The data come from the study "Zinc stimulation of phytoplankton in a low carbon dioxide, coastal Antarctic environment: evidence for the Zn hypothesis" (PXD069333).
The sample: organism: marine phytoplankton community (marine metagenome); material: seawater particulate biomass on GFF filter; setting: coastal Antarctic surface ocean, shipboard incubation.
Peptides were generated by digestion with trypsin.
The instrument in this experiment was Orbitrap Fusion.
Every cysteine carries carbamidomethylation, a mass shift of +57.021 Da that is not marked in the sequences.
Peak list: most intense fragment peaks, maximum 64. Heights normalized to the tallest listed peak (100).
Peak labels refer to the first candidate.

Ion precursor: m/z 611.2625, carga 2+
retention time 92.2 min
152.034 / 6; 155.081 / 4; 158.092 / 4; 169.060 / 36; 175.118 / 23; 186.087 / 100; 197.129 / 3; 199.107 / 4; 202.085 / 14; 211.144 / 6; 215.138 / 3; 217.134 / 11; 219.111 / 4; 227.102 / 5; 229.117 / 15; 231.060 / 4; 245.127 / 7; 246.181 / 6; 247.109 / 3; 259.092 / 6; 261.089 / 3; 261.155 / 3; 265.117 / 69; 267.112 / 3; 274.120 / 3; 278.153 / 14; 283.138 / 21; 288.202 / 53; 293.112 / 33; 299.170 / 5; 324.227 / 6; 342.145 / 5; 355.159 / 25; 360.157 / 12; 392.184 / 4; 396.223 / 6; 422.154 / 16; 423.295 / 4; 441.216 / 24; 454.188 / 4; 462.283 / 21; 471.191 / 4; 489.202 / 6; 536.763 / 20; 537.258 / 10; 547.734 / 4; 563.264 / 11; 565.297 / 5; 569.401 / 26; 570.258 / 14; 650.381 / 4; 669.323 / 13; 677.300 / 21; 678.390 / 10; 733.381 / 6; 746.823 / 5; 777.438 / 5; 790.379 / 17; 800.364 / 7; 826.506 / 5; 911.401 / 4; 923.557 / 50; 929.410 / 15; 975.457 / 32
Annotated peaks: 278.153 -> y2 +MK, 441.216 -> y3 +Y, 570.258 -> y4 +E, 669.323 -> y5 +V, 800.364 -> y6 +M, 929.410 -> y7 +E, 293.112 -> b2 +YE, 422.154 -> b3 +E, 911.401 -> y7-H2O, 265.117 -> a2, 342.145 -> int EMV-H2O, 360.157 -> int EMV, 392.184 -> int VEY, 489.202 -> int EEMV
Leading candidate: YEEMVEYMK
Probability correct: 99%
Modified residues: none | Chemical formula: C54H80N10O18S2 | Calculated mass: 1220.5093 Da | Share of listed intensity explained: 26% | Backbone bonds with an ion: 6 of 8 | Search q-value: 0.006